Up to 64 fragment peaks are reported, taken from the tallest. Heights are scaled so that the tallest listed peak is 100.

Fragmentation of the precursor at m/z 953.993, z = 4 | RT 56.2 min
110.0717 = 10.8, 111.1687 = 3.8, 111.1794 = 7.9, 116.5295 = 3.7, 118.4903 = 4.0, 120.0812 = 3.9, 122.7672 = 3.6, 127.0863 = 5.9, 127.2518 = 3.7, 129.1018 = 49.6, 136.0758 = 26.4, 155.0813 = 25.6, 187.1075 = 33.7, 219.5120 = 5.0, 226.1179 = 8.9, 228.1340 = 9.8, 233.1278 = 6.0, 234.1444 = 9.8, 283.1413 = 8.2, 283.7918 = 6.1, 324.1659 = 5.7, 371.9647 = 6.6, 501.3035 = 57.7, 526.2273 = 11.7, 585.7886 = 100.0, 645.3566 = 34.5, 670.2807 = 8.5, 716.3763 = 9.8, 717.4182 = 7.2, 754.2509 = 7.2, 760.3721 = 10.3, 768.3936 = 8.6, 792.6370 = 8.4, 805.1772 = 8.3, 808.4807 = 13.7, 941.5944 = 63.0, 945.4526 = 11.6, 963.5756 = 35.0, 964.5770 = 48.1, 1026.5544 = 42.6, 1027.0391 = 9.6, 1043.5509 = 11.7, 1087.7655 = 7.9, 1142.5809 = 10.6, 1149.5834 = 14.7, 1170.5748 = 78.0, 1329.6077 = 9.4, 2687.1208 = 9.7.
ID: DVTTSVLIVNNKAHMVTLDYTVQVPGAGQDGSPGLSK via the M+1 peak, probability 0.55
Neutral mass: 3811.943 Da (M+1 peak)
Identified fragments:
- immonium H, 110.0717
- int. PG-CO, 127.0863
- y1-H2O, 129.1018
- immonium Y, 136.0758
- int. PG, 155.0813
- a2, 187.1075
- int. PGA, 226.1179
- int. VQ, 228.1340
- y2, 234.1444
- int. PGAG, 283.1413
- y5, 501.3035
- int. PGAGQD, 526.2273
- y13^2, 585.7886
- y7, 645.3566
- b7, 716.3763
- y8, 760.3721
- y10, 945.4526
- b19^2, 1026.5544
- b21-H2O^2, 1149.5834
- y13, 1170.5748

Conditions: The specimen is from Homo sapiens. Protease for the digest: trypsin. These are HCD spectra.